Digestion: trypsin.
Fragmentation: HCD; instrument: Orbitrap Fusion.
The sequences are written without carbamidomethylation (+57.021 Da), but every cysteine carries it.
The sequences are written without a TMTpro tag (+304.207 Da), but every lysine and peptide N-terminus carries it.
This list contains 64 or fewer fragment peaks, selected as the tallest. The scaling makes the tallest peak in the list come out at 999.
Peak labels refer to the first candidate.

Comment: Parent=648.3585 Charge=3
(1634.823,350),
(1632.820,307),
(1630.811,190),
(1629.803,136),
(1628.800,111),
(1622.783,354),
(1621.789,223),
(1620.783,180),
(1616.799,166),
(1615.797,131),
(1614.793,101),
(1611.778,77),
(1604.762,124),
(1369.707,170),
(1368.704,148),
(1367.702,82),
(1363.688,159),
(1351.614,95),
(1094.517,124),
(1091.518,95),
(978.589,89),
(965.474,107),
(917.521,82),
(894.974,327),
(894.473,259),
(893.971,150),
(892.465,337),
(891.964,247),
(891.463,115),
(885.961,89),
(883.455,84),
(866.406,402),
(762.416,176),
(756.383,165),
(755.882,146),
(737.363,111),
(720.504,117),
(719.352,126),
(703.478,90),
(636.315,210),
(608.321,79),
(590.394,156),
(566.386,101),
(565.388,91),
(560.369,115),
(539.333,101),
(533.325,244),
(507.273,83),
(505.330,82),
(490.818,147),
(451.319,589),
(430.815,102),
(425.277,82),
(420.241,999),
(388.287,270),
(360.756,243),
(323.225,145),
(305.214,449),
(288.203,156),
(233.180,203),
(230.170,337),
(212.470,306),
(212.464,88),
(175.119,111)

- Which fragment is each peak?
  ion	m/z
y1	451.319
y3	720.504
y3^2+	360.756
y4^2+	425.277
y5	978.589
y6^2+	539.333
y10^2+	762.416
b1	420.241
b2	507.273
b3	636.315
b4	737.363
b5	866.406
b6	965.474
b7	1094.517
y2-NH3	590.394
y3-NH3	703.478
b4-H2O	719.352
a3	608.321
cleaved tag	305.214

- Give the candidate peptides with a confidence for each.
  DSETEVEELRK (high, 99%)

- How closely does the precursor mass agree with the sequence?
  Compared with the calculated m/z (648.3574), the error amounts to +1.7 ppm.

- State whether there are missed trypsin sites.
  Missed cleavages: 1; C-terminal to R10.